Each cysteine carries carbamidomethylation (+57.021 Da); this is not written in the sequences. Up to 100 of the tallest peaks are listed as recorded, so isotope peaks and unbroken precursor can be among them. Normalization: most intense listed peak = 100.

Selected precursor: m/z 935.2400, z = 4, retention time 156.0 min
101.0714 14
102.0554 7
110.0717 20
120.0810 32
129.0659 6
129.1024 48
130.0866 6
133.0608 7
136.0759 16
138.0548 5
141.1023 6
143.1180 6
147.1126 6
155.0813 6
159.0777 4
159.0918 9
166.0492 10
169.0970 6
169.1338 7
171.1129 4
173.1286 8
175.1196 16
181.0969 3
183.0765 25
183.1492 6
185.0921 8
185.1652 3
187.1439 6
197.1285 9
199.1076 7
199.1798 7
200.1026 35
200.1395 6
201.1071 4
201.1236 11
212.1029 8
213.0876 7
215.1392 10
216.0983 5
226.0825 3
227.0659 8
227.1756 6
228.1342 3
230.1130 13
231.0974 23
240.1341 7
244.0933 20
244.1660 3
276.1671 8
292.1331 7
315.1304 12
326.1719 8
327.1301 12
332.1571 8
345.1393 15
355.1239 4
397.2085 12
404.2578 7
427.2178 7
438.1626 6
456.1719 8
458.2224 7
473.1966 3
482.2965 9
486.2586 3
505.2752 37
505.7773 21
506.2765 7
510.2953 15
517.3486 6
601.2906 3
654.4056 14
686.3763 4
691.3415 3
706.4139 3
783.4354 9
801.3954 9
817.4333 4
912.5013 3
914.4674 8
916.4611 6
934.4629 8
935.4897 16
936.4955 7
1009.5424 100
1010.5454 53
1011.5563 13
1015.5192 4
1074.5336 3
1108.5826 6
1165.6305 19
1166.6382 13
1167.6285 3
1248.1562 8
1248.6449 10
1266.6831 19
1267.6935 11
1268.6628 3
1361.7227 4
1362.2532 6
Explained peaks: 175.1196 y1+ +R | 276.1671 y2+ +T | 404.2578 y3+ +K | 517.3486 y4+ +I | 654.4056 y5+ +H | 783.4354 y6+ +E | 912.5013 y7+ +E | 1009.5424 y8+ +P | 505.2752 y8++ | 1165.6305 y10+ +GV | 1266.6831 y11+ +T | 1248.1562 y22++ | 200.1026 b2+ +AQ | 315.1304 b3+ +D | 183.0765 b2-NH3+ | 326.1719 int VPE | 327.1301 int DQT-H2O | 345.1393 int DQT | 458.2224 int DTQL | 473.1966 int QDQT | 486.2586 int DEKL | 101.0714 Q immonium | 102.0554 E immonium | 110.0717 H immonium | 201.1071 b2+ isotope | 505.7773 y8++ isotope | 506.2765 y8++ 2nd isotope | 1010.5454 y8+ isotope | 1011.5563 y8+ 2nd isotope | 1166.6382 y10+ isotope | 1267.6935 y11+ isotope
Top candidate: AQDQTQDTQLITVDEKLDITTLTGVPEEHIKTR at M+1
Estimated probability: 0.90
Chemical formula: C159H266N44O59
Intensity explained: 49%
Protein: NADH dehydrogenase [ubiquinone] iron-sulfur protein 4, mitochondrial (NDUFS4, O43181)
Residues: 43-75
Observed mass: 3736.931 Da (M+1 peak)
Order not shown by the fragments: A1-Q2, Q4-I11, T12-L22, G24-V25

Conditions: Organism: Homo sapiens. Recorded for this sample: material: peripheral blood mononuclear cells; treatment: untreated control; extract: cytoplasmic proteins; method: LC-MS/MS, Q Exactive. Ion dissociation was performed by HCD.